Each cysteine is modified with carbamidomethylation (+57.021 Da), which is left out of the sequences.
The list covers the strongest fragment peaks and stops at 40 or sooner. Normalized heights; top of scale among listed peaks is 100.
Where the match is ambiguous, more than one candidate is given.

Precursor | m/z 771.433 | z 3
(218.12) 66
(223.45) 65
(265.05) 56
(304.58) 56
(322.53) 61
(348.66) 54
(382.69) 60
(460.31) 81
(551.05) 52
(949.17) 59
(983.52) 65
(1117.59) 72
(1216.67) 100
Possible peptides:
- LAQICGLNLIVDAEQLTTLVK (0.60)
Fragment annotation: 460.31 y4, 1117.59 y10, 1216.67 y11, 983.52 b9

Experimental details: Sampled organism(s): Verticillium dahliae JR2. Mycelium grown 72 h in potato dextrose medium; lysate GFP-Trap pull-down, glycine elution, chloroform-methanol precipitation, RapiGest, trypsin digestion, StageTip cleanup; nanoLC on PepMap C18 50 cm column, Q Exactive HF, HCD, label-free quantification. The sample: strain: JR2; material: mycelium; medium: potato dextrose medium; time: 72 h growth; extract: GFP-Trap affinity pull-down. Proteolysis: trypsin. Tandem mass spectra were obtained on Q Exactive HF. The software merged each recognised isotope cluster into one peak at charge 1.